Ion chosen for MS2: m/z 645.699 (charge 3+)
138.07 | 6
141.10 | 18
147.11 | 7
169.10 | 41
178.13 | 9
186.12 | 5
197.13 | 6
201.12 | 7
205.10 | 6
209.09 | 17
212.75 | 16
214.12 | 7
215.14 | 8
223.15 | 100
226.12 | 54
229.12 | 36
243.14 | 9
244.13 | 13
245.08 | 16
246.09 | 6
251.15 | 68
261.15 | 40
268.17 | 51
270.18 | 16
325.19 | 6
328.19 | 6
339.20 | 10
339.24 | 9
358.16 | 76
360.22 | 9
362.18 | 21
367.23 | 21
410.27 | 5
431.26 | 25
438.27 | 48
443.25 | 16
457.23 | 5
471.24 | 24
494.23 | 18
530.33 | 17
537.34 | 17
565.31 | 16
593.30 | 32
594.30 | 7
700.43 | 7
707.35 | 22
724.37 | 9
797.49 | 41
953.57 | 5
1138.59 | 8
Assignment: HIENVNKFGVPAVVAVNK - high
Modifications: none
Molecular formula: C88H143N25O24
Intensity explained: 66%
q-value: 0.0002
Measured neutral mass: 1934.075 Da
Residues the ladder does not order: H1-I2, E3-N4, K7-F8, G9-V10, A12-V13
Peak annotations: [(147.11, "y1"), (261.15, "y2"), (360.22, "y3"), (431.26, "y4"), (530.33, "y5"), (700.43, "y7"), (797.49, "y8"), (953.57, "y10"), (251.15, "b2"), (494.23, "b4"), (593.30, "b5"), (707.35, "b6"), (1138.59, "b10"), (244.13, "y2-NH3"), (362.18, "b3-H2O"), (223.15, "a2"), (565.31, "a5"), (141.10, "internal-PA-CO"), (169.10, "internal-PA"), (186.12, "internal-NV-CO"), (197.13, "internal-VP"), (205.10, "internal-FG"), (214.12, "internal-NV"), (268.17, "internal-VPA"), (270.18, "internal-AVV"), (325.19, "internal-GVPA"), (367.23, "internal-VPAV"), (438.27, "internal-PAVVA"), (537.34, "internal-PAVVAV")]

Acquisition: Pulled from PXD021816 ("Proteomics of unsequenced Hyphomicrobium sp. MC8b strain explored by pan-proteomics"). Sample source (organism): Hyphomicrobium sp. MC8b. Experimental condition: strain: MC8b; material: cells; medium: mineral minimal medium; time: exponential phase; genome: PRJEB40967. Protease for the digest: trypsin. Tandem mass spectra were obtained on Q Exactive HF.